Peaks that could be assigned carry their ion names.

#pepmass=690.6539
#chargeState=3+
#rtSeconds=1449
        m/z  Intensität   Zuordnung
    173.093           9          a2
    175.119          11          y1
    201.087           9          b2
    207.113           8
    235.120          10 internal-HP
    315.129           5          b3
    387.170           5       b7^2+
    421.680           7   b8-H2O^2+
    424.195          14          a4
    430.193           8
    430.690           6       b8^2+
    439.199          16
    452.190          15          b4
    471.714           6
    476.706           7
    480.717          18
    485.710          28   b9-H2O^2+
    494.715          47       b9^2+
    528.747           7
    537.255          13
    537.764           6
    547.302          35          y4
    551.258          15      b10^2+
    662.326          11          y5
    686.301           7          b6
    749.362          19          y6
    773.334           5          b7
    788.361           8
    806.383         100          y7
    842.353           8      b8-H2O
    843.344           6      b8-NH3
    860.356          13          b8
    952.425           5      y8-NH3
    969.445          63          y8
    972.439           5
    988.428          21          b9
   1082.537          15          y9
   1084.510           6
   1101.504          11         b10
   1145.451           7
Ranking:
1) AENHPHSSQLYGSDMQIR: 0.99
PTMs: none | Explained intensity: 81% | Measured neutral mass: 2068.940 Da | Order not shown by the fragments: A1-E2, P5-H6, M15-I17

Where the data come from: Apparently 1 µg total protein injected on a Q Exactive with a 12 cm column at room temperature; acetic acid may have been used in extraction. Cleaved with trypsin. Dissociation method: HCD.